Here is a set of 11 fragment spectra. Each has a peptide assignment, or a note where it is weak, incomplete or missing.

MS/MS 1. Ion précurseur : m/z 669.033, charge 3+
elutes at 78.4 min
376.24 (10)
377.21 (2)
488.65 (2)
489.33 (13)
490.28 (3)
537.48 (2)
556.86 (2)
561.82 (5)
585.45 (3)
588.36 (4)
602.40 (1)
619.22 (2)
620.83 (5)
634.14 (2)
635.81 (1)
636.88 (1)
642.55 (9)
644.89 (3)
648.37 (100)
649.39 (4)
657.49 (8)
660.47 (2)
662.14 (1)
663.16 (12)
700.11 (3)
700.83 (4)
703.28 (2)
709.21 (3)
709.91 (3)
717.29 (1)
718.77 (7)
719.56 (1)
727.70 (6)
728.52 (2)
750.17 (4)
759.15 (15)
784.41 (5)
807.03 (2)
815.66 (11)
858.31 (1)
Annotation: 759.15 (b12++) | 489.33 (y2) | 663.16 (precursor-H2O+++) | 815.66 (b13++) | 376.24 (y1) | 588.36 (y3) | 644.89 (b10++) | 490.28 (y2 iso1) | 537.48 (b8++) | 377.21 (y1 iso1)
Peptide candidates:
1. [TMT6plex]-EALEN[Deamidated]ANTNTEVLK[TMT6plex]	55%
2. [TMT6plex]-EALENAN[Deamidated]TNTEVLK[TMT6plex]	15%
3. [TMT6plex]-EALENANTN[Deamidated]TEVLK[TMT6plex]	5%
4. other	25%

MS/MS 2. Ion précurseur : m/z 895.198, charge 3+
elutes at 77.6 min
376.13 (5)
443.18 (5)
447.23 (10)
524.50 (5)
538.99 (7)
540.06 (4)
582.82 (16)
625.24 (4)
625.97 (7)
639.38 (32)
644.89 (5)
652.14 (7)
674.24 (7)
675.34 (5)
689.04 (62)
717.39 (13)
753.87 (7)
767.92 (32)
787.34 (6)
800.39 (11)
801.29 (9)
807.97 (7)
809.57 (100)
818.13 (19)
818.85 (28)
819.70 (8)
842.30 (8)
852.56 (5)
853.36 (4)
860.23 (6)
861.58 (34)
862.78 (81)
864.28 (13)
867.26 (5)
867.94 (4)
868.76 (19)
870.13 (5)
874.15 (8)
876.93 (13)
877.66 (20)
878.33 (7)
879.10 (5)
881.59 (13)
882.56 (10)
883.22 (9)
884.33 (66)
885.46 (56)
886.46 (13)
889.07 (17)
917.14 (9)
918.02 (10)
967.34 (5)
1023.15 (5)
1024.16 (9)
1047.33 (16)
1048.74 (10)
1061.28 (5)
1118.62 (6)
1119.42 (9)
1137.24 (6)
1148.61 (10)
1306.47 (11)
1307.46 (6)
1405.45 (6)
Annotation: 884.33 (y6) | 689.04 (b8++) | 767.92 (b10++) | 639.38 (b7++) | 818.85 (b11++) | 889.07 (precursor-H2O+++) | 1047.33 (y7) | 582.82 (b6++) | 717.39 (b9++) | 881.59 (y14-H2O++) | 1306.47 (y10) | 1048.74 (y17++) | 447.23 (y2) | 1148.61 (y8) | 674.24 (y4) | 1307.46 (y10 iso1) | 787.34 (y5) | 1118.62 (b16++) | 376.13 (y1) | 867.26 (y6-NH3) | 625.24 (y9++)
Peptide candidates:
1. [TMT6plex]-K[TMT6plex]NTTFNIVGTTYPINLAK[TMT6plex] at M+1	99%

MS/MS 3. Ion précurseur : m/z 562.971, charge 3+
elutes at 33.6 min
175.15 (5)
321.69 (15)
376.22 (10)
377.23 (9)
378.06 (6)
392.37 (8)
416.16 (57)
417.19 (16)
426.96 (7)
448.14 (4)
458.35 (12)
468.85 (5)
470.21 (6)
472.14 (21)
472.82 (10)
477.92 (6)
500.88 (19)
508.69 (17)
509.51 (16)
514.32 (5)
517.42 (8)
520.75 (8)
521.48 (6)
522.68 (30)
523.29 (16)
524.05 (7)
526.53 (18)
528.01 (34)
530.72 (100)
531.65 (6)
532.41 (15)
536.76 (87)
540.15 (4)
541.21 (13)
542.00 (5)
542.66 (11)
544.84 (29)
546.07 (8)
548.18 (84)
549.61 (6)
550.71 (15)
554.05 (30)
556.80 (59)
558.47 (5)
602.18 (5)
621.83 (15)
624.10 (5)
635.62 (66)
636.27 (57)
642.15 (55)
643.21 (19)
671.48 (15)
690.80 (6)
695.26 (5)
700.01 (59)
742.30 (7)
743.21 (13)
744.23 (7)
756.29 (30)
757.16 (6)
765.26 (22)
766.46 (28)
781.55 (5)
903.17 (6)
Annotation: 635.62 (b10++) | 556.80 (precursor-H2O+++) | 700.01 (b12++) | 416.16 (y4) | 642.15 (y6) | 756.29 (b13++) | 522.68 (b8++) | 765.26 (b6-H2O) | 472.14 (b7++) | 643.21 (y6 iso1) | 417.19 (y4 iso1) | 523.29 (y10++) | 671.48 (b11++) | 321.69 (y6++ or b4++) | 743.21 (y7) | 542.66 (y11-H2O++) | 744.23 (y7 iso1) | 903.17 (y8) | 695.26 (b5-NH3) | 602.18 (y12++) | 175.15 (y1)
Peptide candidates:
1. [TMT6plex]-RPTGAAC[Carbamidomethyl]TPEAGLR at M+1	99%

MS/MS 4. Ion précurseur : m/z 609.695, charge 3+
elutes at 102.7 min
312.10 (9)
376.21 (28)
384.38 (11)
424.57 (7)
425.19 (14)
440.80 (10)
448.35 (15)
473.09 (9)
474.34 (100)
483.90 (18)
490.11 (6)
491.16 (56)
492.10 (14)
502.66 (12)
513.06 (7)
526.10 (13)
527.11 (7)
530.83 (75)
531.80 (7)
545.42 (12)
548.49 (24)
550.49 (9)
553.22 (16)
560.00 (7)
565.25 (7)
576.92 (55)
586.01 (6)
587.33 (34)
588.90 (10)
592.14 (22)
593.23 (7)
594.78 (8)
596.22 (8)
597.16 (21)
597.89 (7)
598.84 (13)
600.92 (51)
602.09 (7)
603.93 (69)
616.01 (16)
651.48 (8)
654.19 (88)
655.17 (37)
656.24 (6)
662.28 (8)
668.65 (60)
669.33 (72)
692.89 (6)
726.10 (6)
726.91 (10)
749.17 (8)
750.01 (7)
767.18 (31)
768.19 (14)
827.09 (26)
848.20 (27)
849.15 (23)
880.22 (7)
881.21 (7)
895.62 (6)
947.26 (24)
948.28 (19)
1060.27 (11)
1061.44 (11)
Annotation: 474.34 (b7++) | 654.19 (y6) | 530.83 (b8++) | 603.93 (precursor-H2O+++) | 655.17 (y6 iso1) | 587.33 (b9++) | 767.18 (y7) | 848.20 (b6) | 827.09 (b14++) | 947.26 (b7) | 597.16 (y5) | 616.01 (b10++) | 425.19 (y3) | 768.19 (y7 iso1) | 526.10 (y4) | 384.38 (y7++) | 1060.27 (b8) | 440.80 (y8++) | 312.10 (y2) | 651.48 (b11++) | 662.28 (b4) | 880.22 (y8) | 490.11 (y9++) | 692.89 (b12-H2O++)
Peptide candidates:
1. [TMT6plex]-AFTLADVLLGATLHR	99%

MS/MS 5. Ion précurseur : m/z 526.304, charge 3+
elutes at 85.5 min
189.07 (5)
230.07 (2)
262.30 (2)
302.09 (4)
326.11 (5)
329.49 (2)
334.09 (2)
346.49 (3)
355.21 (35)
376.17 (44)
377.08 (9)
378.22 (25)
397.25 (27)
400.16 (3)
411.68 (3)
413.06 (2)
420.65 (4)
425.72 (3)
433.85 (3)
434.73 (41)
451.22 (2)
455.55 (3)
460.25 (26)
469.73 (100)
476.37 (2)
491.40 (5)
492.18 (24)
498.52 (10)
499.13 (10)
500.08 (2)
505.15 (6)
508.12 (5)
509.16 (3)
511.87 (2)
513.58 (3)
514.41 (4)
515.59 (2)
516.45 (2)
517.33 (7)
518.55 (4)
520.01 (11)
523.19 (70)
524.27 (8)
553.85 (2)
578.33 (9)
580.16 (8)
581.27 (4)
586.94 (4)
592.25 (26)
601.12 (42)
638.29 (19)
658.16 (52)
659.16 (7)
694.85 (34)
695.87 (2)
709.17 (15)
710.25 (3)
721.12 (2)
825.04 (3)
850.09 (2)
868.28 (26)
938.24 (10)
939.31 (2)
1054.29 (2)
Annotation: 523.19 (y2) | 658.16 (b4) | 376.17 (y1) | 601.12 (b9++) | 434.73 (b6++) | 355.21 (y4++) | 460.25 (y6++) | 868.28 (b6) | 592.25 (b9-H2O++) | 378.22 (b5++) | 492.18 (b7++) | 709.17 (y4) | 377.08 (y1 iso1) | 580.16 (y8-H2O++) | 524.27 (y2 iso1) | 659.16 (b4 iso1) | 505.15 (y2-H2O) | 710.25 (y4 iso1) | 400.16 (b2) | 411.68 (y5++) | 425.72 (b6-H2O++)
Peptide candidates:
1. [TMT6plex]-AVEEPLN[Deamidated]AFK[TMT6plex]	95%

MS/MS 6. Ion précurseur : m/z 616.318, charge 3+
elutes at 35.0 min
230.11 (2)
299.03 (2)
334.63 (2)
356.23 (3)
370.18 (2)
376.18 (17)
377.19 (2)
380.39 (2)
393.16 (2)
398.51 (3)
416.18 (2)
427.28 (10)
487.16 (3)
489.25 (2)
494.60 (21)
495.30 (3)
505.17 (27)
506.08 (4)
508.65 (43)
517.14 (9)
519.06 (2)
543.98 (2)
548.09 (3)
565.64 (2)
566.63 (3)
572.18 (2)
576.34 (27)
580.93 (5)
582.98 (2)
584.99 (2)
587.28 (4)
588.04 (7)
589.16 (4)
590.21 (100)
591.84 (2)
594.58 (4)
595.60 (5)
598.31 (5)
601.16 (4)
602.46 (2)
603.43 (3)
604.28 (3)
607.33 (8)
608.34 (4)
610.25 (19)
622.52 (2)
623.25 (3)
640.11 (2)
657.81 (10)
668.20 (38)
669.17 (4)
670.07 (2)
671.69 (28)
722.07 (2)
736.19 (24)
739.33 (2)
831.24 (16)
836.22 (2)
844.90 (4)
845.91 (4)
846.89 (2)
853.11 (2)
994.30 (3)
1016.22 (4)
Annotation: 590.21 (b8++) | 508.65 (b7++) | 668.20 (y3) | 671.69 (b9++) | 505.17 (y2) | 736.19 (b10++) | 610.25 (precursor-H2O+++) | 376.18 (y1) | 831.24 (y4) | 427.28 (b6++) | 517.14 (y6-H2O++) | 669.17 (y3 iso1) | 1016.22 (b7) | 506.08 (y2 iso1) | 398.51 (b5++) | 604.28 (y8++) | 994.30 (y5) | 487.16 (y2-H2O) | 640.11 (b3) | 377.19 (y1 iso1)
Peptide candidates:
1. [TMT6plex]-TH[Carbamidomethyl]DVGGYYYEK[TMT6plex]	65%
2. [TMT6plex]-THD[Carbamidomethyl]VGGYYYEK[TMT6plex]	5%
3. other	30%

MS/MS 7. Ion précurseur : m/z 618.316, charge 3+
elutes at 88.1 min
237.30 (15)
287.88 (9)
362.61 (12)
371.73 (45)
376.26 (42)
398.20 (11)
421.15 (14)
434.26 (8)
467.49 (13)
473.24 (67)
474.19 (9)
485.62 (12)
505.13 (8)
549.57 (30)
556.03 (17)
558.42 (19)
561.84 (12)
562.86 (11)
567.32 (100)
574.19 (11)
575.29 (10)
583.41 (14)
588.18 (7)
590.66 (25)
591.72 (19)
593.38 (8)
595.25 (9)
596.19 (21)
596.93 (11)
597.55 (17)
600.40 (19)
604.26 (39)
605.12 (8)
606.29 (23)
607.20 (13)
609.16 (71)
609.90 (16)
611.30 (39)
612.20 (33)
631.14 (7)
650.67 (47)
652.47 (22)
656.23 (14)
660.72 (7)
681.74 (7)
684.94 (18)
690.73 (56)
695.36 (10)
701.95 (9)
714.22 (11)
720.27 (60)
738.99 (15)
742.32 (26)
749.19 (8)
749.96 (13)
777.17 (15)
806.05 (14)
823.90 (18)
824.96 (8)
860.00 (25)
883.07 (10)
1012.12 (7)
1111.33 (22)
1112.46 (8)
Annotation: 567.32 (y8++) | 473.24 (y2) | 720.27 (b7) | 690.73 (b13++) | 371.73 (y5++) | 376.26 (y1) | 742.32 (y5) | 1111.33 (b10) | 237.30 (y2++) | 421.15 (y6++) | 485.62 (y7++) | 574.19 (y3) | 287.88 (y3++) | 474.19 (y2 iso1) | 1112.46 (b10 iso1) | 1012.12 (b9) | 631.14 (b12-H2O++) | 681.74 (b13-H2O++)
Peptide candidates:
1. GMYDGPVYEVPATPK[TMT6plex]	99%

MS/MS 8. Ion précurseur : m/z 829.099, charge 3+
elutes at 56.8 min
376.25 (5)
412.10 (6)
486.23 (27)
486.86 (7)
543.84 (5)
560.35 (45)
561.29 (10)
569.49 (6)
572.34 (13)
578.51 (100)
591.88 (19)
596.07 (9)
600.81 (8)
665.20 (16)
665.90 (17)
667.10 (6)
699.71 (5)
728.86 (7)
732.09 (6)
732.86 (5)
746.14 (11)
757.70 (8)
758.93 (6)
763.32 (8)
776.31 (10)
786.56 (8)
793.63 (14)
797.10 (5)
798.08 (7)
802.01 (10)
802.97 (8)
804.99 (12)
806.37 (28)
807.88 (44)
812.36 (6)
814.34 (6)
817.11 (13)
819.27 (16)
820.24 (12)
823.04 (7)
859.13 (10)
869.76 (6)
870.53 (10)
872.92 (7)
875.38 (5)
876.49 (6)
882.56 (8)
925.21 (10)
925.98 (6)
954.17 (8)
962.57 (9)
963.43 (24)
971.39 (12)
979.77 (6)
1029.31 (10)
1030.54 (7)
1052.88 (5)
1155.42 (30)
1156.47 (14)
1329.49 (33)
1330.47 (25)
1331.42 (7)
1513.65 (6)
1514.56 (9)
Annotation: 578.51 (y10++) | 560.35 (y3) | 1329.49 (b12) | 1155.42 (y10) | 806.37 (b15++) | 486.23 (y8++) | 1330.47 (b12 iso1) | 963.43 (b19++) | 591.88 (b11-H2O++) | 819.27 (b6) | 665.20 (b12++) | 1156.47 (y10 iso1) | 817.11 (y6) | 572.34 (b4 or b10++) | 971.39 (y8) | 746.14 (y5) | 1029.31 (b8) | 561.29 (y3 iso1) | 600.81 (b11++) | 1513.65 (b14) | 869.76 (b17++) | 732.09 (b5) | 376.25 (y1) | 699.71 (y13++)
Peptide candidates:
1. [TMT6plex]-ASLAC[Carbamidomethyl]SPLGGGEPSPGAGEPSK[TMT6plex] at M+1	99%

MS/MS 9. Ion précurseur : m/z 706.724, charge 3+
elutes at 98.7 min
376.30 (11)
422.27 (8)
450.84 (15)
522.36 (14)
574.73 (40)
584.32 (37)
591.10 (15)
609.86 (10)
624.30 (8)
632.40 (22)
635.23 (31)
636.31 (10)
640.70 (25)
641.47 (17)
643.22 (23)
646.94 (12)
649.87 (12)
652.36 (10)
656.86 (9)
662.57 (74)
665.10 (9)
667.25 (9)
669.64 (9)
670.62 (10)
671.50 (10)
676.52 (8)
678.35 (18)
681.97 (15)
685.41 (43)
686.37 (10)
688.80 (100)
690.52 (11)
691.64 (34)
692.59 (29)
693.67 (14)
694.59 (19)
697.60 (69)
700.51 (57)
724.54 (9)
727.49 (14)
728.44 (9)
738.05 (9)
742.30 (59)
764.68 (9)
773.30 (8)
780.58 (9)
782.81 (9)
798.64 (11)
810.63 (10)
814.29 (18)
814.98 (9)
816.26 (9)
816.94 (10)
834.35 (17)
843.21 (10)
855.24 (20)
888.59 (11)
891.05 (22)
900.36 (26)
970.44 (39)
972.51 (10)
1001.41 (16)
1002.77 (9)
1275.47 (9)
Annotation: 688.80 (y12++) | 742.30 (b5 or b12++) | 700.51 (precursor-H2O+++) | 574.73 (y10++) | 970.44 (b7) | 635.23 (y5) | 900.36 (y8) | 643.22 (b4) | 891.05 (b15++) | 632.40 (y11++) | 834.35 (b14++) | 1001.41 (y9) | 450.84 (y8++) | 888.59 (y16++) | 636.31 (y5 iso1) | 609.86 (b9++) | 972.51 (b16++) | 1275.47 (b10)
Peptide candidates:
1. [TMT6plex]-LGQDVIDFTGHALALYR	99%

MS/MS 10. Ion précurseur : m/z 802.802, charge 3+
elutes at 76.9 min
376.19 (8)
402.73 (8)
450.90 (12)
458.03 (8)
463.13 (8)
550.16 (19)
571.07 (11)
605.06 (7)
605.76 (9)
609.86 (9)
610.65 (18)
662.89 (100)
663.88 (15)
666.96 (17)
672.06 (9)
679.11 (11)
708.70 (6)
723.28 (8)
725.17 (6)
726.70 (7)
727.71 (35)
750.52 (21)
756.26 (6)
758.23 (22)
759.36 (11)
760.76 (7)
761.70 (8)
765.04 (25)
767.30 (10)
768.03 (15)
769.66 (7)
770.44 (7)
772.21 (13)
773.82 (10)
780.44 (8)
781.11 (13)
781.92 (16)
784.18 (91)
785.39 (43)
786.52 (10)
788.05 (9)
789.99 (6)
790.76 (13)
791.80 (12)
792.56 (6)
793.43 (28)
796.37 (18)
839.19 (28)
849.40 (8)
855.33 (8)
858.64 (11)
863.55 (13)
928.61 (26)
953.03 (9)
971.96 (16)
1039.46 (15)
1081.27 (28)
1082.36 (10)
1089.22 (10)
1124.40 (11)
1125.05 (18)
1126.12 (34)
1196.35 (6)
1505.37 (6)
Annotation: 662.89 (b8++) | 784.18 (b10++) | 727.71 (b9++) | 839.19 (y5) | 1081.27 (y7) | 928.61 (b12++) | 550.16 (y3) | 796.37 (precursor-H2O+++) | 971.96 (b13++) | 1039.46 (y14++) | 450.90 (b4++) | 679.11 (y4) | 1082.36 (y7 iso1) | 605.76 (b7++) | 376.19 (y1) | 463.13 (y2) | 1505.37 (y11) | 1196.35 (y8)
Peptide candidates:
1. [TMT6plex]-VTLK[TMT6plex]PVLDEIC[Carbamidomethyl]ESSK[TMT6plex] at M+1	99%

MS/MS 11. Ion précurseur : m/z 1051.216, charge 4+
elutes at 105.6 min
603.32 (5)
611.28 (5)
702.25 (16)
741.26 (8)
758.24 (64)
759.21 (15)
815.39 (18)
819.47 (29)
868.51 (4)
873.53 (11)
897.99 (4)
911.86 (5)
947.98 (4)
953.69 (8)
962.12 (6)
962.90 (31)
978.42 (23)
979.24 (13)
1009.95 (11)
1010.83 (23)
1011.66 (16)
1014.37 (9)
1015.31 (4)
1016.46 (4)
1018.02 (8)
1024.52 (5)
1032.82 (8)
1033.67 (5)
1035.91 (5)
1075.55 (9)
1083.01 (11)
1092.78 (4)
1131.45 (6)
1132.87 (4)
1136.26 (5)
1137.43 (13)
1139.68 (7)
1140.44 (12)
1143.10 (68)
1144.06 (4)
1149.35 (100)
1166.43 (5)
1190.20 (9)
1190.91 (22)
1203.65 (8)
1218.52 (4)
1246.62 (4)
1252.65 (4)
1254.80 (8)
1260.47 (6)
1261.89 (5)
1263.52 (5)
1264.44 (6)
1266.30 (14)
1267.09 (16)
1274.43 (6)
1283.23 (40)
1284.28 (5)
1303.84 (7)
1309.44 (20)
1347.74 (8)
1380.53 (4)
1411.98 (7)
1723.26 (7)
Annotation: 758.24 (y6) | 1283.23 (y22++) | 962.90 (y16++ or b15++) | 819.47 (b12++) | 1010.83 (y17++) | 978.42 (b6) | 1190.91 (y20++) | 815.39 (b5) | 702.25 (b4) | 759.21 (y6 iso1) | 1266.30 (y10) | 979.24 (b6 iso1) | 1140.44 (b18++ or y19++) | 1075.55 (y18++) | 1014.37 (y8) | 1347.74 (y23++) | 741.26 (y6-NH3) | 1254.80 (y21++) | 1411.98 (y24++) | 603.32 (b3) | 1015.31 (y8 iso1) | 1380.53 (b10)
Peptide candidates:
1. [TMT6plex]-LMEVLYASDEQEGQTEEPEAEEQAHDQQPQQQEE	99%

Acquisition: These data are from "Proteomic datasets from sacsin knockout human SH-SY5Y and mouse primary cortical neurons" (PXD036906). The sample comes from Mus musculus. Peptides were produced with trypsin as the protease. Fragmentation was done with CID. Fragment tolerance: 0.5 m/z.